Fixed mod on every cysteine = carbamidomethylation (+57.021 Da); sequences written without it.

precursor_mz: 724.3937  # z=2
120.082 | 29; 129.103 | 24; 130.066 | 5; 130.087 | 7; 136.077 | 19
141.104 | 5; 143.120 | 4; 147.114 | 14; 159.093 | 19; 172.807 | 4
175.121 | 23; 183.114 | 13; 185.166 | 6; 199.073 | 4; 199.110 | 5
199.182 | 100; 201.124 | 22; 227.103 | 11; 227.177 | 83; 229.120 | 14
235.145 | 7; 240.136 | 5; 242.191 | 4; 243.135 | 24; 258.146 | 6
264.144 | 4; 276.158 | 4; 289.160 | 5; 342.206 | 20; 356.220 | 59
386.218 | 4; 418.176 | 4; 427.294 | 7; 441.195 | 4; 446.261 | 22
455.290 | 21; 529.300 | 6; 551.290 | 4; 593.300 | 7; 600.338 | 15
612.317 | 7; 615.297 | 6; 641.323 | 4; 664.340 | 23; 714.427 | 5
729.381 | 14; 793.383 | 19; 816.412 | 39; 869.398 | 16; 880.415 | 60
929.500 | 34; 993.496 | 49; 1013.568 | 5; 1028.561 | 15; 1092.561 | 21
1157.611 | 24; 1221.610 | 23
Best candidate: LLEVLSEAM[Oxidation]GLEK
Assignment confidence: 0.99
Formula: C63H110N14O22S | Calculated mass: 1446.7640 Da | Neutral mass: 1446.773 Da
Interpreted peaks:
y1	147.114
y2	276.158
y4	446.261
y5	593.300
y6	664.340
y7	793.383
y8	880.415
y9	993.496
y10	1092.561
y11	1221.610
b2	227.177
b3	356.220
b4	455.290
y1-H2O	129.103
y1-NH3	130.087
y2-H2O	258.146
y5-CH4SO	529.300
y6-CH4SO	600.338
y7-CH4SO	729.381
y8-CH4SO	816.412
y9-CH4SO	929.500
y11-CH4SO	1157.611
a2	199.182
a4	427.294
internal LS-H2O	183.114
internal LS	201.124
internal EV	229.120
internal LE	243.135
internal LEV	342.206

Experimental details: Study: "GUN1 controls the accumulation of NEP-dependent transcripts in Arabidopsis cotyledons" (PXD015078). Taxonomy: Arabidopsis thaliana. Sample conditions: strain: Col-0; genotype: wild type; material: seedlings (cotyledons); treatment: lincomycin; time: 6 days after sowing; extract: soluble protein fraction. Enzymatic digestion was performed using trypsin. Acquired on Q Exactive.